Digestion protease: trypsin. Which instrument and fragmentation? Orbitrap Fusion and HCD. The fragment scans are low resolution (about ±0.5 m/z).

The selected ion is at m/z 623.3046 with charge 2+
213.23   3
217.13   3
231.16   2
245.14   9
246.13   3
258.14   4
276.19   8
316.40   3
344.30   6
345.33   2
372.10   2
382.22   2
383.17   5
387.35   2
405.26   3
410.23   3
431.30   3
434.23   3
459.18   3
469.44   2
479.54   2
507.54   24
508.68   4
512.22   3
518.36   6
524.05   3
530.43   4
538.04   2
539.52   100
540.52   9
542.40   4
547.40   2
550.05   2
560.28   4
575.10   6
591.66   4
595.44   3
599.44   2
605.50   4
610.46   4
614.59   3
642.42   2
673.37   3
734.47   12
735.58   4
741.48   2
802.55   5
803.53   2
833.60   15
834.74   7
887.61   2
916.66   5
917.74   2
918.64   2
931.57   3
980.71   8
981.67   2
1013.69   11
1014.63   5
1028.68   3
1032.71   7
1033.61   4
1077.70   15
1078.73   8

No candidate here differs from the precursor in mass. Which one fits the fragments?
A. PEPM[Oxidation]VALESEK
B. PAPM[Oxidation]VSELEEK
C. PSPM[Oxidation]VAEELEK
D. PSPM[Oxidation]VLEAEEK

Pick B, PAPM[Oxidation]VSELEEK. How many b and y ions does each candidate match? 3 for A, 11 for B, 4 for C and 4 for D.

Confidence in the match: 0.99
Peak labels: 539.52 (y9++), 1077.70 (y9), 833.60 (y7), 734.47 (y6), 276.19 (y2), 1078.73 (y9 isotope), 980.71 (y8), 834.74 (y7 isotope), 518.36 (y4), 735.58 (y6 isotope), 405.26 (y3), 981.67 (y8 isotope), 387.35 (y3-H2O), 599.44 (b6)